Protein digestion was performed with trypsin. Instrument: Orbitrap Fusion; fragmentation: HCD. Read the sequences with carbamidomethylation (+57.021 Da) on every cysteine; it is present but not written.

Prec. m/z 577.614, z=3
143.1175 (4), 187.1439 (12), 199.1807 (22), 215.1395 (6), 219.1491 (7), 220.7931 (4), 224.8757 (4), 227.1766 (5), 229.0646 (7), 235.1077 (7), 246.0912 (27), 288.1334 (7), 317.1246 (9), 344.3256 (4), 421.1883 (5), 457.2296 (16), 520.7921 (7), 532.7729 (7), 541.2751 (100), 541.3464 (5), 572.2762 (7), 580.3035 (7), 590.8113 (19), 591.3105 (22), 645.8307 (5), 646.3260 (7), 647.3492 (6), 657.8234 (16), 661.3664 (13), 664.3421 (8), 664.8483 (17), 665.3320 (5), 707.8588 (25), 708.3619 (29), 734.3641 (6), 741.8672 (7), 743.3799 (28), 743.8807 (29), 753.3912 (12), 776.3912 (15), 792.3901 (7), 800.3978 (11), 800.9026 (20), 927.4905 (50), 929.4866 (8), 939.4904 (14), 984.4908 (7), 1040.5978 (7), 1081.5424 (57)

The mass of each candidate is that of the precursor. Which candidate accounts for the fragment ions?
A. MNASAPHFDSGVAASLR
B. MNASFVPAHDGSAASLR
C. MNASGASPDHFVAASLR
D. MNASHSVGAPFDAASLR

Answer B: MNASFVPAHDGSAASLR. Matched fragment ions of the b and y series: 7 for A, 13 for B, 6 for C and 6 for D.

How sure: secure, 99%
Fragment ions: b2-NH3 = 229.0646, internal-SF = 235.1077, b2 = 246.0912, b3 = 317.1246, y9²⁺ = 457.2296, y11²⁺ = 541.2751, y12²⁺ = 590.8113, y12²⁺ isotope = 591.3105, y7 = 661.3664, y13²⁺ = 664.3421, y14²⁺ = 707.8588, y14²⁺ isotope = 708.3619, y15²⁺ = 743.3799, y15²⁺ isotope = 743.8807, y8 = 776.3912, y16²⁺ = 800.3978, y16²⁺ isotope = 800.9026, y10 = 984.4908, y11 = 1081.5424